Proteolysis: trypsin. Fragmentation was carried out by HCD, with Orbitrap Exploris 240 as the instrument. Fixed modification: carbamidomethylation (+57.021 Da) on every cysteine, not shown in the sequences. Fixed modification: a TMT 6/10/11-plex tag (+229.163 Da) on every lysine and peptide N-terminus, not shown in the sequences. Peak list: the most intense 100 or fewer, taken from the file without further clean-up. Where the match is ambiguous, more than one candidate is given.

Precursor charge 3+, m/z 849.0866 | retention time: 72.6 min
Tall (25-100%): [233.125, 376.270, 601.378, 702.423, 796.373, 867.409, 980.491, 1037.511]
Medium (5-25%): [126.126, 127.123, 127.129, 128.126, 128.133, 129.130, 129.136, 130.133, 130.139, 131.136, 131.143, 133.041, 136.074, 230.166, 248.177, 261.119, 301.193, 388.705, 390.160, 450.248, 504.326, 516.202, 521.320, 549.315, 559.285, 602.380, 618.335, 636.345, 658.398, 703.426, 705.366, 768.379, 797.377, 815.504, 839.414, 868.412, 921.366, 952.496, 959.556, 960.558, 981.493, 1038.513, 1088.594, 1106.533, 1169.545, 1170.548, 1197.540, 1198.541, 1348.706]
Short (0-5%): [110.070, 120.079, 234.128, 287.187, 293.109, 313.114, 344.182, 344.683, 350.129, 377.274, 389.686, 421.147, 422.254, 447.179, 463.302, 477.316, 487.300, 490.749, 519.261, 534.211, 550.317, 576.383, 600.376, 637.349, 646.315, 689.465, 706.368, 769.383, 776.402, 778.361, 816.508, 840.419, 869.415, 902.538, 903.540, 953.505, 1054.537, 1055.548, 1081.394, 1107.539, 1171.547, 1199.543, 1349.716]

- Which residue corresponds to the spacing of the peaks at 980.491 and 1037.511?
  Delta = 57.020; match: glycine (G) (residue mass 57.021).

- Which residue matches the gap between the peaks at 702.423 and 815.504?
  That is a gap of 113.081, so it matches leucine or isoleucine (L/I) (residue mass 113.084).

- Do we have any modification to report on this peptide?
  No reportable modification.

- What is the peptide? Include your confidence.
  {"GYVSCALGCPYEGSITPQK": 0.99}

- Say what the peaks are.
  [(376.27, "y1"), (504.33, "y2"), (601.38, "y3"), (301.19, "y3²⁺"), (702.42, "y4"), (815.50, "y5"), (902.54, "y6"), (959.56, "y7"), (1088.59, "y8"), (1348.71, "y10"), (287.19, "b1"), (450.25, "b2"), (549.32, "b3"), (636.35, "b4"), (796.37, "b5"), (867.41, "b6"), (980.49, "b7"), (1037.51, "b8"), (1197.54, "b9"), (487.30, "y2-NH3"), (618.34, "b4-H2O"), (778.36, "b5-H2O"), (422.25, "a2"), (521.32, "a3"), (768.38, "a5"), (839.41, "a6"), (952.50, "a7"), (1169.55, "a9"), (233.13, "internal-PY-CO"), (261.12, "internal-PY"), (293.11, "internal-YE"), (350.13, "internal-YEG"), (390.16, "internal-PYE"), (421.15, "internal-CPY"), (447.18, "internal-PYEG"), (534.21, "internal-PYEGS"), (133.04, "imm(C(cam))"), (136.07, "imm(Y)"), (230.17, "whole tag"), (126.13, "tag reporter"), (127.12, "tag reporter"), (127.13, "tag reporter"), (128.13, "tag reporter"), (128.13, "tag reporter"), (129.13, "tag reporter"), (129.14, "tag reporter"), (130.13, "tag reporter"), (130.14, "tag reporter"), (131.14, "tag reporter"), (131.14, "tag reporter"), (234.13, "internal-PY-CO isotope"), (377.27, "y1 isotope"), (550.32, "b3 isotope"), (602.38, "y3 isotope"), (637.35, "b4 isotope"), (703.43, "y4 isotope"), (769.38, "a5 isotope"), (797.38, "b5 isotope"), (816.51, "y5 isotope"), (840.42, "a6 isotope"), (868.41, "b6 isotope"), (869.42, "b6 2nd isotope"), (903.54, "y6 isotope"), (953.51, "a7 isotope"), (960.56, "y7 isotope"), (981.49, "b7 isotope"), (1038.51, "b8 isotope"), (1170.55, "a9 isotope"), (1171.55, "a9 2nd isotope"), (1198.54, "b9 isotope"), (1199.54, "b9 2nd isotope"), (1349.72, "y10 isotope")]

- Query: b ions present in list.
  b1, b2, b3, b4, b5, b6, b7, b8 and b9.

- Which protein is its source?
  3-hydroxy-3-methylglutaryl-CoA lyase, cytoplasmic (Hmgcll1, Q8JZS7), residues 181 to 199.

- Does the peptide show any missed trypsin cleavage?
  No.

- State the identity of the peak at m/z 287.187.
  m/z 287.187 is assigned as b1, that is, the first residue (G), charge 1+.